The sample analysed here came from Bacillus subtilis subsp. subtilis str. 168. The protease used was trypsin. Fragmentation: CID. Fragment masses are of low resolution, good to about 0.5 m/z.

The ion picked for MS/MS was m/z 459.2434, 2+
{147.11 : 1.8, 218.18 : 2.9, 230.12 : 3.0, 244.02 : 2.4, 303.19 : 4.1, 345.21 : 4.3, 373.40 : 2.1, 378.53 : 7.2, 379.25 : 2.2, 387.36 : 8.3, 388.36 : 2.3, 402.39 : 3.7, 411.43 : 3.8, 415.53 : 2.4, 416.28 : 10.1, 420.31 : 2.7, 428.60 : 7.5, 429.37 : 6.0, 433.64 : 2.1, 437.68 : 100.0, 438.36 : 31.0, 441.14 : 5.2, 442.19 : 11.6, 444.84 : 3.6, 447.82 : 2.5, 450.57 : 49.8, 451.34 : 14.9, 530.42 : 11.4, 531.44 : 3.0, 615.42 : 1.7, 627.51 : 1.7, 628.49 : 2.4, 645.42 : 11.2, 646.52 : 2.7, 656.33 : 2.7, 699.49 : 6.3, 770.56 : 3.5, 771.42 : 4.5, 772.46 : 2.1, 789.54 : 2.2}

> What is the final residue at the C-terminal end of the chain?
It is lysine (K).

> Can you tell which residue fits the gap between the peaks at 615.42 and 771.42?
A gap of 156.00 fits arginine (R), residue mass 156.10.

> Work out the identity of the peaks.
- y1, 147.11
- y2, 303.19
- y3, 402.39
- y4, 530.42
- y5, 645.42
- y6²⁺, 387.36
- b5, 615.42
- b6, 771.42
- prec-H2O²⁺, 450.57
- y4 M+1, 531.44
- y5 M+1, 646.52
- b6 M+1, 772.46

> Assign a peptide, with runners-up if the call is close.
(carb)-TQDQVRK, probability 0.90

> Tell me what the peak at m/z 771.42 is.
m/z: 771.42 | Ion: b6 | Description: the first 6 residues (TQDQVR), charge 1+

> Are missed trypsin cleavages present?
1 missed, following R6.

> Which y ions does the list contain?
y1, y2, y3, y4, y5 and y6.